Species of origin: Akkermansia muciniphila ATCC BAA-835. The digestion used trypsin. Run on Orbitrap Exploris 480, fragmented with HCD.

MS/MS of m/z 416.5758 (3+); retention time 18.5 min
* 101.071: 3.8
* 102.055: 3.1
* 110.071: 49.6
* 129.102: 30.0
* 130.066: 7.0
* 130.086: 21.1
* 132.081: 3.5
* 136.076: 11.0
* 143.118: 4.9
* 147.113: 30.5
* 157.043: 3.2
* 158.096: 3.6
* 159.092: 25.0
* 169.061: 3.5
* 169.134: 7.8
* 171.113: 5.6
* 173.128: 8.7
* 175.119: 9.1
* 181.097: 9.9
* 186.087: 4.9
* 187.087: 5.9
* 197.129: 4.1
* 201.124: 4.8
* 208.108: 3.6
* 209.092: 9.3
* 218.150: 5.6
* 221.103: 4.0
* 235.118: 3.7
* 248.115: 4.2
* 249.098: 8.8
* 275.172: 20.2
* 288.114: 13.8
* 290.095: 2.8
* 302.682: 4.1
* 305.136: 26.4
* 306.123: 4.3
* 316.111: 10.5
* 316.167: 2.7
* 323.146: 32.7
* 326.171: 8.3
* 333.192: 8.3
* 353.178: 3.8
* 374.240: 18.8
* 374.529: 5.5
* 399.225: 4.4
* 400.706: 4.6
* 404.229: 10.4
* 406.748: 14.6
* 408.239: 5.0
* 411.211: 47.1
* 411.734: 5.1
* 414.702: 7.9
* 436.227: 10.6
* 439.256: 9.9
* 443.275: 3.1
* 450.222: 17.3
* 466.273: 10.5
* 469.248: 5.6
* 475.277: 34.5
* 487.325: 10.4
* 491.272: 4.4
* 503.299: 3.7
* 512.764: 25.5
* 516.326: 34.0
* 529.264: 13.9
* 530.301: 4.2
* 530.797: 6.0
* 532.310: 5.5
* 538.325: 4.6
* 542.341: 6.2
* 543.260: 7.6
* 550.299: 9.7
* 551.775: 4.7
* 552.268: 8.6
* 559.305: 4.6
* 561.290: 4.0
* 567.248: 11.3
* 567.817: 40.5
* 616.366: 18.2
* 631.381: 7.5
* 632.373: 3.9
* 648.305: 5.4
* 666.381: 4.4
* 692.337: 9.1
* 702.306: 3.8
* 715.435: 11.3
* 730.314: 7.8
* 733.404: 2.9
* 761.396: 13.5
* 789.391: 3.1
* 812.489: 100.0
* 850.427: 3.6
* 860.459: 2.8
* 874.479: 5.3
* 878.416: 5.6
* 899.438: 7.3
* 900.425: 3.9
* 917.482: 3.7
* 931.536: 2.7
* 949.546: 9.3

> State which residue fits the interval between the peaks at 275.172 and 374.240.
They sit 99.068 apart, and that matches valine (V) (residue mass 99.068).

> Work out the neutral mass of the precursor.
Using (m/z − 1.00728) × 3, the mass is 1246.706 Da.

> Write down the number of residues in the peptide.
Length: 12 residues.

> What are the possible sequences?
LGQHPVEIVGAK
How sure: very strong
Lower-ranked matches: none found

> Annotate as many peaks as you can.
101.071 [immonium Q], 102.055 [immonium E], 110.071 [immonium H], 129.102 [y1-H2O], 130.086 [y1-NH3], 143.118 [a2], 147.113 [y1], 169.134 [int. PV-CO], 171.113 [b2], 186.087 [int. GQ], 197.129 [int. PV], 201.124 [y2-NH3], 218.150 [y2], 235.118 [int. HP], 275.172 [y3], 323.146 [int. GQH], 326.171 [int. PVE], 374.240 [y4], 399.225 [int. EIVG], 406.748 [y8++], 436.227 [b4], 439.256 [int. PVEI], 466.273 [y9-H2O++], 475.277 [y9++], 487.325 [y5], 530.301 [y10-H2O++], 530.797 [y10-NH3++], 538.325 [int. PVEIV], 559.305 [y11-NH3++], 567.817 [y11++], 616.366 [y6], 715.435 [y7], 733.404 [a7], 761.396 [b7], 812.489 [y8], 874.479 [b8], 931.536 [y9-H2O], 949.546 [y9]

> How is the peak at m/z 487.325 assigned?
At m/z 487.325: y5, corresponding to the last 5 residues (IVGAK), charge 1+.

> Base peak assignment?
mz=812.489; ion=y8; description=the last 8 residues (PVEIVGAK), charge 1+